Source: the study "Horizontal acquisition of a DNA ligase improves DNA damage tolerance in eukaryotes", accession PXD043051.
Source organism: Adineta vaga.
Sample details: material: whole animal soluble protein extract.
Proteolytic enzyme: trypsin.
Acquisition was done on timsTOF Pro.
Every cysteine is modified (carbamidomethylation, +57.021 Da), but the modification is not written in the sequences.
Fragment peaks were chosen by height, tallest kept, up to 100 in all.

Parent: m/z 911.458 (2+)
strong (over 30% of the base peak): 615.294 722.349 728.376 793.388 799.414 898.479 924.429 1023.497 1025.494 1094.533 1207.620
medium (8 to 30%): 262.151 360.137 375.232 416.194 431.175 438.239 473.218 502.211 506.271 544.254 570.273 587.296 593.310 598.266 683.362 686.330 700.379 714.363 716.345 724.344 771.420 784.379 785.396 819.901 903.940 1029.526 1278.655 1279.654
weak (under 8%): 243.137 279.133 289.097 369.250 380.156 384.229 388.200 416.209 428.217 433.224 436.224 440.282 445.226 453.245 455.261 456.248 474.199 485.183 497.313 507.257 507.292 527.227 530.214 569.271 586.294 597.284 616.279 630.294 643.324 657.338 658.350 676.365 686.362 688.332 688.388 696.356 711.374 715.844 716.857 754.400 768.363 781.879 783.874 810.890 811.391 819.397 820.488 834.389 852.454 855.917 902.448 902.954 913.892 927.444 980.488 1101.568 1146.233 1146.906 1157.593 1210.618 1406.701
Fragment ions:
| m/z | ion |
|---|---|
| 262.15 | y2 |
| 289.10 | int(CQ) |
| 375.23 | y3 |
| 388.20 | a4 |
| 416.19 | b4 |
| 473.22 | int(CQAL) |
| 506.27 | y4 |
| 527.23 | b5-NH3 |
| 544.25 | b5 |
| 587.30 | a6 |
| 593.31 | y5 |
| 597.28 | b6-H2O |
| 598.27 | b6-NH3 |
| 615.29 | b6 |
| 700.38 | a7 |
| 722.35 | y6 |
| 728.38 | b7 |
| 771.42 | a8 |
| 783.87 | y14++ |
| 793.39 | y7 |
| 799.41 | b8 |
| 810.89 | y15-NH3++ |
| 811.39 | y15-NH3++ isotope |
| 819.40 | y15++ |
| 898.48 | b9 |
| 902.45 | precursor-H2O++ |
| 902.95 | precursor-H2O++ isotope |
| 924.43 | y8 |
| 1023.50 | y9 |
| 1029.53 | b10 |
| 1094.53 | y10 |
| 1207.62 | y11 |
| 1278.66 | y12 |
| 1279.65 | y12 isotope |
| 1406.70 | y13 |
Candidate: IAACQALAVMAESMLSR
How sure: very high
Could also be: none
PTMs: only the fixed ones; Matched intensity: 66%; Bonds covered: 14 of 16; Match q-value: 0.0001; Precursor neutral mass: 1820.901 Da